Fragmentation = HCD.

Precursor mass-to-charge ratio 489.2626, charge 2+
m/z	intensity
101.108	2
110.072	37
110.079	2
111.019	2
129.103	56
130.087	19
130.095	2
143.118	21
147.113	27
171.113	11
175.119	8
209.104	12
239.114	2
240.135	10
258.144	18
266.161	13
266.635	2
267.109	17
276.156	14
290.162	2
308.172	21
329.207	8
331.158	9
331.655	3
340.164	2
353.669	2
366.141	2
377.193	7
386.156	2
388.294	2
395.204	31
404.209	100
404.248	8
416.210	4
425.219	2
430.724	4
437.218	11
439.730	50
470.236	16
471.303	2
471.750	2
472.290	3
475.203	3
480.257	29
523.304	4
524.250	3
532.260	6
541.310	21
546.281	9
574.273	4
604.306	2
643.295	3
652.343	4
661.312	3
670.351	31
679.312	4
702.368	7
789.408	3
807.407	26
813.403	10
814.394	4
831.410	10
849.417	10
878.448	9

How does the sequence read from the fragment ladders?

With m/z 489.2626 and charge 2+, the precursor has a neutral mass of 976.511 Da.

Take water plus a proton (19.018) as the start and read the y series from the C-terminus:
y1 147.113: +128.095 = K
y2 276.156: +129.043 = E
y3 404.248: +128.092 = K
y4 541.310: +137.062 = H
y5 670.351: +129.041 = E
y6 807.407: +137.056 = H
y7 878.448: +71.041 = A
Step from the final y ion to the whole peptide (MH+): 99.07 = V

Start at 1.007 (a proton) and follow the b series from the N-terminus:
b2 171.113: +170.106 = possibly A + V, or G + L/I
b3 308.172: +137.059 = H
b4 437.218: +129.046 = E
b5 574.273: +137.055 = H
b6 702.368: +128.095 = K
b7 831.410: +129.042 = E
Step from the final b ion to the whole peptide (MH+ - H2O): 128.10 = K

Result: VAHEHKEK, 976.509 Da (calculated).

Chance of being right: 0.99
Peak annotations: {"101.108": "imm. K", "110.072": "imm. H", "129.103": "y1-H2O", "130.087": "y1-NH3", "143.118": "a2", "147.113": "y1", "171.113": "b2", "209.104": "internal AH", "239.114": "internal HE-CO", "258.144": "y2-H2O", "266.161": "internal HK", "267.109": "internal HE", "276.156": "y2", "290.162": "b3-H2O", "308.172": "b3", "395.204": "y6-H2O++", "404.209": "y6++", "404.248": "y3", "416.210": "b7++", "430.724": "y7-H2O++", "437.218": "b4", "439.730": "y7++", "475.203": "internal AHEH", "480.257": "precursor-H2O++", "523.304": "y4-H2O", "524.250": "internal EHKE", "532.260": "internal HEHK", "541.310": "y4", "546.281": "a5", "574.273": "b5", "652.343": "y5-H2O", "670.351": "y5", "702.368": "b6", "789.408": "y6-H2O", "807.407": "y6", "813.403": "b7-H2O", "831.410": "b7", "878.448": "y7"}